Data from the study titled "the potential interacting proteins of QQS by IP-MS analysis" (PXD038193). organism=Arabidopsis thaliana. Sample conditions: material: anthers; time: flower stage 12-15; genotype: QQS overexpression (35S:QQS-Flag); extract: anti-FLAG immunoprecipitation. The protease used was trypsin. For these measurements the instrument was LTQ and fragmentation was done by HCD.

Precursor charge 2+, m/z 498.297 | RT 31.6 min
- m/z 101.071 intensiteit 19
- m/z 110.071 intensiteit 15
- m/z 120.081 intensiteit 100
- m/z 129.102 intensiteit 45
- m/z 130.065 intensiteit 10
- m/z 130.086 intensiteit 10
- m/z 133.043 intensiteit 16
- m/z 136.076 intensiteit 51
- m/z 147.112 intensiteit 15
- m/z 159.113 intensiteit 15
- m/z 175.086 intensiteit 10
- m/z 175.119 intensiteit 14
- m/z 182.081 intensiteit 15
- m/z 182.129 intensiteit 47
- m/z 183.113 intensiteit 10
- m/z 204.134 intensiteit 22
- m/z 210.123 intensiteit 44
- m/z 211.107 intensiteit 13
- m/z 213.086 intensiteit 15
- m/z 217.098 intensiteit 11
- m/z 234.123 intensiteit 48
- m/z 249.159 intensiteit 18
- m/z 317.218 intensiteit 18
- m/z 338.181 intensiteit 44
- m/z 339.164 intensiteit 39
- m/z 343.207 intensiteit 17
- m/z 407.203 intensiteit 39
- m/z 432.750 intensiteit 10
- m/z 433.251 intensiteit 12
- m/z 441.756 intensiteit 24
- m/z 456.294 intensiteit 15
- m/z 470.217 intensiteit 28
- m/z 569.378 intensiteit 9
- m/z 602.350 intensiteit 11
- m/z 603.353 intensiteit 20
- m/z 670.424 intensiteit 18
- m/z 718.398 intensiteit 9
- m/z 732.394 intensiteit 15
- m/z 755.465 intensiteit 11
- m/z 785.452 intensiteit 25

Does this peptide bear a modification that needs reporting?
None to report.

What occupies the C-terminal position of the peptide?
Arginine, symbol R.

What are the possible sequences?
LPDTLLPAR
P(correct): 99%

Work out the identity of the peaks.
mz,ion
175.119,y1
343.207,y3
432.750,y8-H2O(2+)
441.756,y8(2+)
456.294,y4
569.378,y5
670.424,y6
785.452,y7

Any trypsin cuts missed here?
Missed cleavages: none.